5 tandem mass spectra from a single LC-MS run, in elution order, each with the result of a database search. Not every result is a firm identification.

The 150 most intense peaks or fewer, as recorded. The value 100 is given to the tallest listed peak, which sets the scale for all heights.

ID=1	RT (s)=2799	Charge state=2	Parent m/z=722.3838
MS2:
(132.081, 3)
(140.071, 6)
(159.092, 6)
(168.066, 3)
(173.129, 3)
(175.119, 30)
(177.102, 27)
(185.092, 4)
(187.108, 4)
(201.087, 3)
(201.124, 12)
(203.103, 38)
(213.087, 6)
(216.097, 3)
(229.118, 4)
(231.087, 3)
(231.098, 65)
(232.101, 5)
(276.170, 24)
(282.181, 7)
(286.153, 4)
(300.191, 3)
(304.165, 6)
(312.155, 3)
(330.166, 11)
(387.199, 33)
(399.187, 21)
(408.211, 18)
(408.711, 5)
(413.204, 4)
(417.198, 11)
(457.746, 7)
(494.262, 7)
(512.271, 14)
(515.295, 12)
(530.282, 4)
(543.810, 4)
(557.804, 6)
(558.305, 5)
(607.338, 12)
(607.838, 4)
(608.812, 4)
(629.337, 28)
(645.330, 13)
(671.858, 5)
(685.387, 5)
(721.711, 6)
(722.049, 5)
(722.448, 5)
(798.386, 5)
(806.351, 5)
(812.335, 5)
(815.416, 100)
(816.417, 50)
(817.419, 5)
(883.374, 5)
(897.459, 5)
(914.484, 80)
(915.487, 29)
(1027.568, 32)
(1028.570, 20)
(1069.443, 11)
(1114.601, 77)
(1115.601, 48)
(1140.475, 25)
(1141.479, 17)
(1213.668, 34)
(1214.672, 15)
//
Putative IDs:
1. TEVSLVWNKPDR | almost certain
Explained peaks:
159.09 W immonium
173.13 internal-SL-CO
175.12 y1+
187.11 internal-VS
201.12 internal-SL
203.10 a2+
213.09 b2-H2O+
229.12 internal-EV
231.10 b2+
232.10 b2+ iso1
282.18 internal-VSL-H2O
286.15 internal-VW
300.19 internal-VSL
312.16 b3-H2O+
330.17 b3+
387.20 y3+
399.19 b4-H2O+
408.21 y6++
408.71 y6++ iso1
417.20 b4+
457.75 y7++
512.27 b5-H2O+
515.30 y4+
530.28 b5+
557.80 y9++
558.31 y9++ iso1
607.34 y10++
607.84 y10++ iso1
629.34 y5+
671.86 y11++
798.39 y6-NH3+
897.46 y7-NH3+
914.48 y7+
915.49 y7+ iso1
1027.57 y8+
1028.57 y8+ iso1
1114.60 y9+
1115.60 y9+ iso1
1213.67 y10+
1214.67 y10+ iso1

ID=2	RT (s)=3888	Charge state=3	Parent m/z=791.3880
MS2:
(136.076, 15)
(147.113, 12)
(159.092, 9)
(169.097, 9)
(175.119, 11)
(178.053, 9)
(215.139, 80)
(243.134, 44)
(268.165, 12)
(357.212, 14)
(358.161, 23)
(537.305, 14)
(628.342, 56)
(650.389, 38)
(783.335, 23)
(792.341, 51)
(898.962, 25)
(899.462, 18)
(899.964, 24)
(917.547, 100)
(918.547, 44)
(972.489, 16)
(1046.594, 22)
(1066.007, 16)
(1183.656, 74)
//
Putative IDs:
1. IEDM[+15.9949]AMMTHLHEPAVLYNLK | more likely than not
2. IEDMAM[+15.9949]MTHLHEPAVLYNLK | less likely
3. IEDMAMM[+15.9949]THLHEPAVLYNLK | less likely
These differ only in where the modification sits.
Explained peaks for the first candidate:
136.08 Y immonium
147.11 y1+
169.10 internal-PA
215.14 a2+
243.13 b2+
268.17 internal-PAV
357.21 y3-NH3+
358.16 b3+
537.31 y4+
650.39 y5+
898.96 y15++
899.46 y15++ iso1
899.96 y15++ iso2
917.55 y8+
918.55 y8+ iso1
1046.59 y9+
1183.66 y10+

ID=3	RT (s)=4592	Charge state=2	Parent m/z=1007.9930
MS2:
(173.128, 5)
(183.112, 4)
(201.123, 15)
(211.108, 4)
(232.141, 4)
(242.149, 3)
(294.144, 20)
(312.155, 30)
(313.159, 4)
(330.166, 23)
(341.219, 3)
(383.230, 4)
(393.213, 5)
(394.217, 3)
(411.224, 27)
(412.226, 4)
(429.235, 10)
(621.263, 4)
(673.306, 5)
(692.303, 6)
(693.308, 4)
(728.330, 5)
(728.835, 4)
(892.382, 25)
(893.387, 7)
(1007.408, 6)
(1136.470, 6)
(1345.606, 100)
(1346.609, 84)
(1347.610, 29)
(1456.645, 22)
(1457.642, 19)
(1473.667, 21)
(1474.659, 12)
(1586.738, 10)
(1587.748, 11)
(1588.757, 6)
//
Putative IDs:
1. EVTVIQPLQDAEAMEEGR | highly likely
Explained peaks:
201.12 a2+
211.11 b2-H2O+
232.14 y2+
242.15 internal-IQ
312.16 b3-H2O+
313.16 b3-H2O+ iso1
330.17 b3+
341.22 internal-VIQ
411.22 b4-H2O+
412.23 b4-H2O+ iso1
429.24 b4+
621.26 y5+
673.31 y12++
692.30 y6+
693.31 y6+ iso1
728.33 y13-H2O++
728.84 y13-H2O++ iso1
892.38 y8+
893.39 y8+ iso1
1345.61 y12+
1346.61 y12+ iso1
1347.61 y12+ iso2
1456.65 y13-NH3+
1457.64 y13-NH3+ iso1
1473.67 y13+
1474.66 y13+ iso1
1586.74 y14+
1587.75 y14+ iso1
1588.76 y14+ iso2

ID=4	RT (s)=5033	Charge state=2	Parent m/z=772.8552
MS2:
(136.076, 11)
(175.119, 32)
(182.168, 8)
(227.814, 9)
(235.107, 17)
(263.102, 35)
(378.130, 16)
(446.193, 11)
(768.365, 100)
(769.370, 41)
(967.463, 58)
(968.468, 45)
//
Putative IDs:
1. DFDSLAQPSFFDR | highly likely
Explained peaks:
175.12 y1+
235.11 a2+
263.10 b2+
378.13 b3+
768.37 y6+
769.37 y6+ iso1
967.46 y8+
968.47 y8+ iso1

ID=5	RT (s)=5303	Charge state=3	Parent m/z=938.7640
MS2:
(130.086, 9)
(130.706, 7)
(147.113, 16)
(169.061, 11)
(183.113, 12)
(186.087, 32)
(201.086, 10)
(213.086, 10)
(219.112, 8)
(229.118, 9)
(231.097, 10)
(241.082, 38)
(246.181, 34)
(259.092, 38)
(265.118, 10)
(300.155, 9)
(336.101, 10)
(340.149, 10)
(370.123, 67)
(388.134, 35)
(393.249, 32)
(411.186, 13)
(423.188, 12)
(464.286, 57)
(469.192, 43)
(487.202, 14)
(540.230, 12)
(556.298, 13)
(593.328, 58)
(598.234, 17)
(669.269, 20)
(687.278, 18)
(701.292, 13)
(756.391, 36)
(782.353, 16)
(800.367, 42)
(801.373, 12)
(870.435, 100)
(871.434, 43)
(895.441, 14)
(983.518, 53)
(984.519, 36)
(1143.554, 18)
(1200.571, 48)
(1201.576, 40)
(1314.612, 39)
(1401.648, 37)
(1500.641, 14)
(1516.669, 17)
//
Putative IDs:
1. EEEVEALLAGQEDSNGC[+57.0215]INYEAFVK | almost certain
Explained peaks:
130.09 y1-NH3+
147.11 y1+
186.09 internal-GQ
201.09 internal-EA
219.11 internal-AF
229.12 internal-EV
231.10 a2+
241.08 b2-H2O+
246.18 y2+
259.09 b2+
300.16 internal-VEA
370.12 b3-H2O+
388.13 b3+
393.25 y3+
464.29 y4+
469.19 b4-H2O+
487.20 b4+
593.33 y5+
598.23 b5-H2O+
669.27 b6-H2O+
687.28 b6+
756.39 y6+
782.35 b7-H2O+
800.37 b7+
801.37 b7+ iso1
870.44 y7+
871.43 y7+ iso1
895.44 b8-H2O+
983.52 y8+
984.52 y8+ iso1
1143.55 y9+
1200.57 y10+
1201.58 y10+ iso1
1314.61 y11+
1401.65 y12+
1516.67 y13+

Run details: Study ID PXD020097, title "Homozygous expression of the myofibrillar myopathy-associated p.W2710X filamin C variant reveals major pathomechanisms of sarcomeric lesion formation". The biological material was derived from Mus musculus. Proteins were proteolysed with trypsin. The mass spectrometer used for acquisition was Q Exactive.